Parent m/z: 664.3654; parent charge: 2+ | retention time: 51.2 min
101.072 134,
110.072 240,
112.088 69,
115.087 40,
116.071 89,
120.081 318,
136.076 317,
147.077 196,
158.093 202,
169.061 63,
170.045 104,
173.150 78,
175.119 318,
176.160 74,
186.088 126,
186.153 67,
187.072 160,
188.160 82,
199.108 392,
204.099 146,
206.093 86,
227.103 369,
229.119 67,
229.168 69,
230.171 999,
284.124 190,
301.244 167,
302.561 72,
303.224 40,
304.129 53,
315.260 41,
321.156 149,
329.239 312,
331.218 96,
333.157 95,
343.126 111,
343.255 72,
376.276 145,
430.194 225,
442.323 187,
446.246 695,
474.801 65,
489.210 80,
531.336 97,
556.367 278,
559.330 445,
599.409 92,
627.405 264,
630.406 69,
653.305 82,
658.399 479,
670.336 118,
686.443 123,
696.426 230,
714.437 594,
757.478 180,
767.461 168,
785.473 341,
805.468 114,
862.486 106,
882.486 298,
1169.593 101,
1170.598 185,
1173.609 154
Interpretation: [+229.1629]-TDLVFGQYR
Assignment confidence: high, 99%
Bonds covered: 7 of 8 | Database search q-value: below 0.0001 | Protein match: 2-oxoisovalerate dehydrogenase subunit alpha, mitochondrial (Bckdha, P50136) | Position in protein: 148-156 | Organism: Mus musculus | Measured neutral mass: 1326.716 Da
Peak annotations: 101.072 [immonium Q]; 112.088 [immonium R-NH3]; 120.081 [immonium F]; 136.076 [immonium Y]; 158.093 [y(1)-NH3]; 175.119 [y(1)]; 230.171 [cleaved tag]; 303.224 [a(1)]; 321.156 [y(2)-NH3]; 331.218 [b(1)]; 333.157 [internal FGQ]; 446.246 [b(2)]; 531.336 [a(3)]; 559.330 [b(3)]; 630.406 [a(4)]; 653.305 [y(5)-NH3]; 658.399 [b(4)]; 670.336 [y(5)]; 805.468 [b(5)]; 862.486 [b(6)]; 882.486 [y(7)]

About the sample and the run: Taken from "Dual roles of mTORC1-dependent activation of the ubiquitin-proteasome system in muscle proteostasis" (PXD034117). The material is from Mus musculus. Sample conditions: material: skeletal muscle. Proteolysis was carried out with trypsin. Tandem mass spectra were obtained on Q Exactive HF.